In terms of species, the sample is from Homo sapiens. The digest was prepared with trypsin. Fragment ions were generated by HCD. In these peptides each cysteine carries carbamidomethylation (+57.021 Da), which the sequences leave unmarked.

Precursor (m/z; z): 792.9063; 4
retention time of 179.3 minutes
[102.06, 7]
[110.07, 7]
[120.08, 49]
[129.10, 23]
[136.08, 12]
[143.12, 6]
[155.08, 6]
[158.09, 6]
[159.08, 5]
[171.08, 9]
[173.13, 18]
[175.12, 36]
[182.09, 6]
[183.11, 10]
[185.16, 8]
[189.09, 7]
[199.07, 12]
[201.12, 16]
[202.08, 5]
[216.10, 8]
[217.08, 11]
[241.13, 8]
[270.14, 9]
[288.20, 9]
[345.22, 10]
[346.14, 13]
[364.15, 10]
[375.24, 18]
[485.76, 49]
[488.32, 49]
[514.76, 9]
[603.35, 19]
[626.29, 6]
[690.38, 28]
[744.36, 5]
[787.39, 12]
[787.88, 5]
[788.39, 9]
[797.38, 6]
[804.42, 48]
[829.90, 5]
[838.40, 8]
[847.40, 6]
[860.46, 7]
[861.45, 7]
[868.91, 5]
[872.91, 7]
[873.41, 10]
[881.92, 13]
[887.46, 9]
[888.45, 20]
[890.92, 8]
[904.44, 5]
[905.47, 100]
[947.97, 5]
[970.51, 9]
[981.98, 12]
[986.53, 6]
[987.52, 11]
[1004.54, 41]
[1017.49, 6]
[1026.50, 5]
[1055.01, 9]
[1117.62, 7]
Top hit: ESFLNLRKDDASESTSLSALVTNSDLSLR (secure, 99%)
Elemental formula: C133H222N38O51; Monoisotopic mass: 3167.5946 Da; Precursor mass error: +0.5 ppm; Explained intensity: 73%; Source protein: FGFR1 oncogene partner 2 (FGFR1OP2, Q9NVK5); Species: Homo sapiens; Observed mass: 3167.596 Da; Order not fixed by the main ion series: E1-S2, L4-R7, K8-T15, L17-A19
Fragment matches: 905.47 (y8), 488.32 (y4), 120.08 (imm(F)), 804.42 (y7), 1004.54 (y9), 175.12 (y1), 690.38 (y6), 888.45 (y8-17), 603.35 (y5), 173.13 (internal SL-28), 375.24 (y3), 201.12 (internal SL), 346.14 (b3-18), 881.92 (b16-18^2+), 787.39 (y7-17), 981.98 (b18-18^2+), 199.07 (b2-18), 217.08 (b2), 987.52 (y9-17), 183.11 (internal SL-18), 364.15 (b3), 288.20 (y2), 887.46 (y8-18), 890.92 (b16^2+), 216.10 (internal TN), 838.40 (b15-18^2+), 1117.62 (y10), 861.45 (b7 isotope), 102.06 (a1), 860.46 (b7), 189.09 (a2), 1017.49 (b19-18^2+), 986.53 (y9-18), 847.40 (b15^2+), 158.09 (y1-17), 202.08 (internal NS), 1026.50 (b19^2+), 744.36 (b13-18^2+), 787.88 (b14-18^2+)